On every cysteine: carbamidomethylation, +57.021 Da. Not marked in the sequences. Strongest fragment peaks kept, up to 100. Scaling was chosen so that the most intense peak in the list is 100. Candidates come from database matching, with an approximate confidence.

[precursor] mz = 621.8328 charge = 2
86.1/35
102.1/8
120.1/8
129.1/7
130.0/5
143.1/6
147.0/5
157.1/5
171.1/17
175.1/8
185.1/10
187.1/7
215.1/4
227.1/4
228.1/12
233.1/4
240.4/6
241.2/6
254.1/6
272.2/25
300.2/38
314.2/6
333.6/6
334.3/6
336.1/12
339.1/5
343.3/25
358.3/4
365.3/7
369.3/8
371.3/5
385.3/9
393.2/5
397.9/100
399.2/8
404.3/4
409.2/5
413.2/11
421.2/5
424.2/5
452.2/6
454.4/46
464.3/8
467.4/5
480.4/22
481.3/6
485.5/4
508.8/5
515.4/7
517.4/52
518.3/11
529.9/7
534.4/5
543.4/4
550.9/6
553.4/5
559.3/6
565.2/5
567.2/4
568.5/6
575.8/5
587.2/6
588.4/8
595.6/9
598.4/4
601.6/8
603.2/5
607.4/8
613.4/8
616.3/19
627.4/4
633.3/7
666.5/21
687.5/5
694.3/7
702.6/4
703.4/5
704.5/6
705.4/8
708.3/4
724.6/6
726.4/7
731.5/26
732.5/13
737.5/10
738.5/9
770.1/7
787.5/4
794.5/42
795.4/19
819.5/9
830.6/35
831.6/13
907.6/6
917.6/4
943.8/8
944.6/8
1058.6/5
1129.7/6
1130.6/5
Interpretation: LGEIVDVPGESK (0.99)
Modified residues: none
Mass error: +0.6 ppm
Bond coverage: 8 of 11
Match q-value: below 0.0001
Source protein: KH domain protein (TGME49_280370, S8GMW2)
Protein's organism: Toxoplasma gondii
Order taken from the database: P8-S11
Interpreted peaks:
143.1,a2
147.0,y1
171.1,b2
272.2,a3
300.2,b3
385.3,a4
413.2,b4
517.4,y5
518.3,y5 M+1
598.4,y6-H2O
616.3,y6
627.4,b6
708.3,b7-H2O
726.4,b7
731.5,y7
732.5,y7 M+1
830.6,y8
831.6,y8 M+1
1129.7,y11
1130.6,y11 M+1

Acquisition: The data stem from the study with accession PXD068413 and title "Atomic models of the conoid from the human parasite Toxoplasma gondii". Taxon: Toxoplasma gondii. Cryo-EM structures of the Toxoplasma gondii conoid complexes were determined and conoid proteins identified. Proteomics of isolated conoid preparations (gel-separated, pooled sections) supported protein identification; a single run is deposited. Enzyme used for proteolysis: trypsin. Mass spectrometer used: Orbitrap Eclipse. Expect fragment mass errors of up to 0.5 m/z.